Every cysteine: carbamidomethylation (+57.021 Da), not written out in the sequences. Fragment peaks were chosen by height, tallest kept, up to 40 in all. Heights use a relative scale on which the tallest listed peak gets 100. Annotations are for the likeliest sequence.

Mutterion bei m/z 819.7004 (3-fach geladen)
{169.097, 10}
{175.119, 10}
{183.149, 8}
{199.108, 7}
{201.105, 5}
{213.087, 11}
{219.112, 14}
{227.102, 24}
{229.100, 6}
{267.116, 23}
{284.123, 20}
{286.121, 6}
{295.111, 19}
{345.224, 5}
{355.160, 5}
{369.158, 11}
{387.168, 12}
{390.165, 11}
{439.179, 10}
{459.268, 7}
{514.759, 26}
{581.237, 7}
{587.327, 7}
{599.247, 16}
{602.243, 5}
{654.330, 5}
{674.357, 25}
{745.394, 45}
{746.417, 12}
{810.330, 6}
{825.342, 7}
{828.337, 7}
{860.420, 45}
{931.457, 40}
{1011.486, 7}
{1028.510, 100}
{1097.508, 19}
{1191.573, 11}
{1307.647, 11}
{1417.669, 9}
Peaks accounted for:
169.097  internal PA
175.119  y1
199.108  internal TP
201.105  internal PM-CO
213.087  internal PD
227.102  internal PE
229.100  internal PM
267.116  a2
284.123  internal PAD
286.121  internal PMG
295.111  b2
345.224  y3
355.160  internal PADA
387.168  internal PMGT
390.165  internal PEY
439.179  internal PDPE
459.268  y4
514.759  y10++
587.327  y5
599.247  internal PMGTPD
602.243  internal PDPEY
674.357  y6
745.394  y7
810.330  b7-H2O
828.337  b7
860.420  y8
931.457  y9
1011.486  y10-NH3
1028.510  y10
1191.573  y11
1417.669  y13
Candidate: YMFPMGTPDPEYPADASQNGIR
Conf.: confident, 99%
Modifications: none; Molecular formula: C108H157N27O35S2; Explained intensity: 85%; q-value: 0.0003

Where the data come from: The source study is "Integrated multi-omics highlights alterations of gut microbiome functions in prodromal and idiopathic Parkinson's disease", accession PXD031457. Conditions of this sample: organism: human gut metagenome; material: feces. Proteins were proteolysed with trypsin. Spectra from Q Exactive HF.